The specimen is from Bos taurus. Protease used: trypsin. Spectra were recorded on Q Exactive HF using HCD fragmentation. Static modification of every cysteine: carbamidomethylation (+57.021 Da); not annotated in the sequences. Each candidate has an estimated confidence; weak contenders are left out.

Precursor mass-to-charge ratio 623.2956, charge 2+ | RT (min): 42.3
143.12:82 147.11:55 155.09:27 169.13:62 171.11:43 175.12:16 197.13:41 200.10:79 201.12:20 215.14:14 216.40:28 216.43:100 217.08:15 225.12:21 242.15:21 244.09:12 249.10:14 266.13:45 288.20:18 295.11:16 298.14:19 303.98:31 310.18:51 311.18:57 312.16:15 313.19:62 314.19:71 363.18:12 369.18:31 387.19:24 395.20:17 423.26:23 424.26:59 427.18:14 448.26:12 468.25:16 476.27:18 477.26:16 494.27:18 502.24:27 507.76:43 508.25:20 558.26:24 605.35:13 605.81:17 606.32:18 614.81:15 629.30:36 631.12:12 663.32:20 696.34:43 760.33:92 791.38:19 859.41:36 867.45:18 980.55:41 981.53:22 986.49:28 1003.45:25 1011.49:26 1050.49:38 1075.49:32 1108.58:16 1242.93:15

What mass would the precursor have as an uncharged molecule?
1244.577 Da. Working: subtract the proton mass 1.00728 from the m/z, then multiply by 2.

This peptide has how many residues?
The peptide has 11 residues.

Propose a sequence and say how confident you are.
AVDTVMAYM[Oxidation]TK
Chance of being right: 99%

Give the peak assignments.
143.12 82 a2
147.11 55 y1
155.09 27 ?
169.13 62 ?
171.11 43 b2
175.12 16 ?
197.13 41 ?
200.10 79 ?
201.12 20 ?
215.14 14 ?
216.40 28 ?
216.43 100 ?
217.08 15 ?
225.12 21 ?
242.15 21 ?
244.09 12 ?
249.10 14 ?
266.13 45 ?
288.20 18 ?
295.11 16 ?
298.14 19 ?
303.98 31 ?
310.18 51 ?
311.18 57 ?
312.16 15 ?
313.19 62 ?
314.19 71 ?
363.18 12 ?
369.18 31 b4-H2O
387.19 24 b4
395.20 17 y3
423.26 23 ?
424.26 59 ?
427.18 14 ?
448.26 12 ?
468.25 16 b5-H2O
476.27 18 ?
477.26 16 ?
494.27 18 ?
502.24 27 ?
507.76 43 ?
508.25 20 ?
558.26 24 y4
605.35 13 ?
605.81 17 ?
606.32 18 ?
614.81 15 ?
629.30 36 y5
631.12 12 ?
663.32 20 ?
696.34 43 y6-CH4SO
760.33 92 y6
791.38 19 ?
859.41 36 y7
867.45 18 ?
980.55 41 ?
981.53 22 ?
986.49 28 ?
1003.45 25 ?
1011.49 26 ?
1050.49 38 ?
1075.49 32 y9
1108.58 16 ?
1242.93 15 ?